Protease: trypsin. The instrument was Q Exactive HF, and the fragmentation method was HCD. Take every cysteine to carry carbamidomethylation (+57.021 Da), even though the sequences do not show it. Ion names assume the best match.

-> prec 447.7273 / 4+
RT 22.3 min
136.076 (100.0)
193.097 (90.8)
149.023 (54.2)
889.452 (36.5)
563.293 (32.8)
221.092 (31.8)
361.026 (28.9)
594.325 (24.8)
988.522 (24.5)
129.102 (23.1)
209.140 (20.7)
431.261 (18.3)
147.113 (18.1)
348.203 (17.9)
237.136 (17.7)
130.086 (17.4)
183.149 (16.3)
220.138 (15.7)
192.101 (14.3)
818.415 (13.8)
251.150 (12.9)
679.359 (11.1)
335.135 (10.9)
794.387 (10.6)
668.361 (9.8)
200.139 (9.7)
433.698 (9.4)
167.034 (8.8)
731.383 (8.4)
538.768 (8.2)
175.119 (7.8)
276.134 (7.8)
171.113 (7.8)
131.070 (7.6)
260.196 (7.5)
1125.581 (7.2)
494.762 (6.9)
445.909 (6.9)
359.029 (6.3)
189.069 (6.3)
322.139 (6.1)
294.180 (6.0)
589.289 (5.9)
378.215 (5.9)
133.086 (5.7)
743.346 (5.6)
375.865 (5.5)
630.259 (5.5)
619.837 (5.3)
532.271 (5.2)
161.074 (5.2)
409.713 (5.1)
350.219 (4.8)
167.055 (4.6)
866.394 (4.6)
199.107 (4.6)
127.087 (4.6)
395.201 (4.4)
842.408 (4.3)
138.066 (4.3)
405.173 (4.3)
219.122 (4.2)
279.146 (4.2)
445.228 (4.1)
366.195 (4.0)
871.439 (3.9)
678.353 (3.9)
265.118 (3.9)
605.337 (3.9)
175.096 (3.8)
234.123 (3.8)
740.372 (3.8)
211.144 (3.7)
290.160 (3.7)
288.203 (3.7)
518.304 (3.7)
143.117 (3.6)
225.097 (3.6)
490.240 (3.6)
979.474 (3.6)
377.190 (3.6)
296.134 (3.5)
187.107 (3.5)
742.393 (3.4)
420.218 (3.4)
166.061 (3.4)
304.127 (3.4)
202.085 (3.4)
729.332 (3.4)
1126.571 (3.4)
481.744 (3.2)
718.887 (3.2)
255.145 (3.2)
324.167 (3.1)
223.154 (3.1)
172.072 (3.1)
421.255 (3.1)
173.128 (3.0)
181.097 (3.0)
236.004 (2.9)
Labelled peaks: 147.113 = y1 +K, 260.196 = y2 +I, 431.261 = y4 +GN, 594.325 = y5 +Y, 731.383 = y6 +H, 366.195 = y6^2, 818.415 = y7 +S, 409.713 = y7^2, 889.452 = y8 +A, 445.228 = y8^2, 988.522 = y9 +V, 494.762 = y9^2, 1125.581 = y10 +H, 563.293 = y10^2, 375.865 = y10^3, 619.837 = y11^2 +L, 668.361 = y12^2 +P, 445.909 = y12^3, 718.887 = y13^2 +T, 189.069 = b2 +MG, 129.102 = y1-18, 130.086 = y1-17, 871.439 = y8-18, 161.074 = a2, 296.134 = internal ASH, 304.127 = internal GYT-18, 322.139 = internal GYT, 335.135 = internal YGN, 348.203 = internal PLH, 350.219 = internal LHV, 395.201 = internal HVAS, 421.255 = internal LHVA, 518.304 = internal PLHVA, 605.337 = internal PLHVAS, 136.076 = imm(Y)
Best hit: MGYTPLHVASHYGNIK (almost certain)
Monoisotopic mass: 1786.8825 Da | Precursor error: -1.3 ppm | Share of listed intensity explained: 44% | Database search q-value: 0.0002 | Observed mass: 1786.880 Da | Order not fixed by the main ion series: M1-G2, G13-N14